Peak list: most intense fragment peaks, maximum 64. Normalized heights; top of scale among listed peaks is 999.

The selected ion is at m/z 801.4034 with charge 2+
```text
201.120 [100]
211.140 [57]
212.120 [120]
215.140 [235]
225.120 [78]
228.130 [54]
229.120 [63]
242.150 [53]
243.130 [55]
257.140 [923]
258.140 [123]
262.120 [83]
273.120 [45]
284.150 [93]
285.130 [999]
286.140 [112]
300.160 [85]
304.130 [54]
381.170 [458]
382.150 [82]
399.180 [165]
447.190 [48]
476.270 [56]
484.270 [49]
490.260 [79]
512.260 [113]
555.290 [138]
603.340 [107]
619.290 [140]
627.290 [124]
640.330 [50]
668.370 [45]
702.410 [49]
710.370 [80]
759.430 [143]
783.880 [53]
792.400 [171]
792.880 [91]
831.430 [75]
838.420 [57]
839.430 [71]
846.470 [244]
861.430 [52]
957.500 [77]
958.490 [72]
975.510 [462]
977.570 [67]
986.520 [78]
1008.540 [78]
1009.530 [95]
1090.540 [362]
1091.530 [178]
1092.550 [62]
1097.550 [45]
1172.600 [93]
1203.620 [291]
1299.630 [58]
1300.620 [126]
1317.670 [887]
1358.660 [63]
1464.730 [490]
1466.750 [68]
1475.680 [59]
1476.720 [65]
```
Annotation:
490.260 y4+
603.340 y5+ +L
702.410 y6+ +V
759.430 y7+ +G
846.470 y8+ +S
975.510 y9+ +E
1090.540 y10+ +D
1203.620 y11+ +L
1317.670 y12+ +N
1464.730 y13+ +F
285.130 b2+ +HF
399.180 b3+ +N
512.260 b4+ +L
627.290 b5+ +D
273.120 y2-NH3+
957.500 y9-H2O+
958.490 y9-NH3+
1299.630 y12-H2O+
1300.620 y12-NH3+
381.170 b3-H2O+
382.150 b3-NH3+
257.140 a2+
792.400 prec-H2O++
792.880 prec-NH3++
229.120 int LD
262.120 int FN
Candidate: HFNLDESGVLSLDR
ID confidence: 99%
Other possibilities: n/a
PTMs: none; Chemical formula: C69H108N20O24; Theoretical neutral mass: 1600.7845 Da; Explained intensity: 69%; Cleavages seen: 10 of 13; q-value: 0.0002; Source protein: Hypoxia up-regulated protein 1 (Hyou1, Q63617); Location: 542-555; Residues whose order the peaks leave open: S11-R14

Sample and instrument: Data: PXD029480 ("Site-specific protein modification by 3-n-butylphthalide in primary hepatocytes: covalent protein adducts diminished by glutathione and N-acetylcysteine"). Sample species: Rattus norvegicus. The protease used was trypsin. Instrument of acquisition: Q Exactive HF-X.